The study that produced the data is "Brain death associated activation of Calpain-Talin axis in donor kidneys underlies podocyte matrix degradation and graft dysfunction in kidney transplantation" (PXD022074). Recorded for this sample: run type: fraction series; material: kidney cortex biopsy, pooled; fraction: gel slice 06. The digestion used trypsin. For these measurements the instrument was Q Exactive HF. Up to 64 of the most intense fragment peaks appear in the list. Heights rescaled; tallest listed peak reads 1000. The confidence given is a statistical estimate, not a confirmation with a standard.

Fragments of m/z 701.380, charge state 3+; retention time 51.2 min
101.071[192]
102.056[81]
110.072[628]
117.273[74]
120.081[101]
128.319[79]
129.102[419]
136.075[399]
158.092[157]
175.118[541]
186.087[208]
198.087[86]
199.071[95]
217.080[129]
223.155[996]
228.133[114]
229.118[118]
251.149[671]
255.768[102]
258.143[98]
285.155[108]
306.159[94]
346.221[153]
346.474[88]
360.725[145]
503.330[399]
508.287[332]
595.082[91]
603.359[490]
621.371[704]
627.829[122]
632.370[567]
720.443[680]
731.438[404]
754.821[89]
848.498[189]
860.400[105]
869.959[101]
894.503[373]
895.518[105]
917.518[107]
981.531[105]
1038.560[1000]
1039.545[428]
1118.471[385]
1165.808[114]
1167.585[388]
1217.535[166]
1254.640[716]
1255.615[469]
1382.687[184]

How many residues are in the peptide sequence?
The peptide has 19 residues.

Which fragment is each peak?
175.118 (y1+); 503.330 (y4+); 632.370 (y5+); 731.438 (y6+); 894.503 (y7+); 981.531 (y8+); 1038.560 (y9+); 1167.585 (y10+); 1254.640 (y11+); 627.829 (y11++); 1382.687 (y12+); 869.959 (y16++); 251.149 (b2+); 508.287 (b5+); 621.371 (b6+); 720.443 (b7+); 360.725 (b7++); 848.498 (b8+); 158.092 (y1-NH3+); 346.221 (b3-H2O+); 603.359 (b6-H2O+); 917.518 (b9-H2O+); 223.155 (a2+); 199.071 (internal SE-H2O); 217.080 (internal SE); 228.133 (internal VQ); 229.118 (internal VE); 258.143 (internal LGS); 101.071 (Q immonium); 102.056 (E immonium); 110.072 (H immonium); 136.075 (Y immonium)

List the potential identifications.
HILGSIVQSEGSYVESLKR [0.99]

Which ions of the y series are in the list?
y1, y4, y5, y6, y7, y8, y9, y10, y11, y12 and y16.

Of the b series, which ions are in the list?
b2, b5, b6, b7 and b8.

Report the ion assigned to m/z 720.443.
m/z 720.443 corresponds to b7+, i.e. the first 7 residues (HILGSIV), charge 1+.

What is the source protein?
Rho guanine nucleotide exchange factor 10-like protein (ARHGEF10L, Q9HCE6), residues 319 to 337.